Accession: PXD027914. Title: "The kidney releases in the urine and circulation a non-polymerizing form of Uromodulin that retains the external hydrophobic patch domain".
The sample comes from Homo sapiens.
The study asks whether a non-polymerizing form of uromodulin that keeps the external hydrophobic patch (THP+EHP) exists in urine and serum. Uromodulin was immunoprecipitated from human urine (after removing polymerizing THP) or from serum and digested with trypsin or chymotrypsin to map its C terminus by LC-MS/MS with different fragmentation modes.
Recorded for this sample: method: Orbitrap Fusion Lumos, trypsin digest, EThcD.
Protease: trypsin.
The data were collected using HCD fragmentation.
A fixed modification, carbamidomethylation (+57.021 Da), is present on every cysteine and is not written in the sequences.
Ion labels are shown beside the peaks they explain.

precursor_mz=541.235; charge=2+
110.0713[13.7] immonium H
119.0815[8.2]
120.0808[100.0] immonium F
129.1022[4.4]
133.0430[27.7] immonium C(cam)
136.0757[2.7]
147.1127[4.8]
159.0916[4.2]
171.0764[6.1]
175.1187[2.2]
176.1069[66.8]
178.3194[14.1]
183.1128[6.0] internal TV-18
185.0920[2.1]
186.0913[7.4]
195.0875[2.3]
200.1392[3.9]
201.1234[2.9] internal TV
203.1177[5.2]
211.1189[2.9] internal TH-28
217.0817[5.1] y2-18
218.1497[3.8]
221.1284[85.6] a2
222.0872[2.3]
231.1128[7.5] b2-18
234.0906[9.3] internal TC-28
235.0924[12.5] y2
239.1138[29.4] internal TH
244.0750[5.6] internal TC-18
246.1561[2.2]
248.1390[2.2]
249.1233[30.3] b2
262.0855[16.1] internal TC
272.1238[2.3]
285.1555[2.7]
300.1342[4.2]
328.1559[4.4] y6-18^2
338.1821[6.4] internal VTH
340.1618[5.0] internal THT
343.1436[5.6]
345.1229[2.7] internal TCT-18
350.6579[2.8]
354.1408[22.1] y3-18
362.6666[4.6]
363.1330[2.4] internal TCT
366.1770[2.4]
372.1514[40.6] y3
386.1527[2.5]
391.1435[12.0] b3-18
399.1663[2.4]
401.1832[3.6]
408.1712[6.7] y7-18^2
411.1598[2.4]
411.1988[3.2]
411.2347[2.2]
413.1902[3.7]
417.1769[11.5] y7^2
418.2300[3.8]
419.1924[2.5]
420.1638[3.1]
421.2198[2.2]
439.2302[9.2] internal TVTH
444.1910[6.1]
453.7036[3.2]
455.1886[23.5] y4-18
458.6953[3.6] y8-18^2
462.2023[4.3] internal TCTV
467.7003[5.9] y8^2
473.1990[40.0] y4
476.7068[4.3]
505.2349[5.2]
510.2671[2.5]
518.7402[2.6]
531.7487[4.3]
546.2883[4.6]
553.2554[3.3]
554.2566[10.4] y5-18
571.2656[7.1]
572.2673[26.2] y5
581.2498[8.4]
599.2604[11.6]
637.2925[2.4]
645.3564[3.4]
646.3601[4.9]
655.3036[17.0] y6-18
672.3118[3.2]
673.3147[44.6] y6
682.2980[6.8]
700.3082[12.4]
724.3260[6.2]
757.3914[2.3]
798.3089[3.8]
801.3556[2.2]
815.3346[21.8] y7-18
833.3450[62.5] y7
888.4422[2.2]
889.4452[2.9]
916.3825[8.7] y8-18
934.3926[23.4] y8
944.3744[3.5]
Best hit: FTCTVTHTD (0.99)
Mods: only the fixed ones
Bonds covered: 7 of 8
Observed mass: 1080.455 Da
Termini: one end was not made by the enzyme
Order not fixed by the main ion series: T8-D9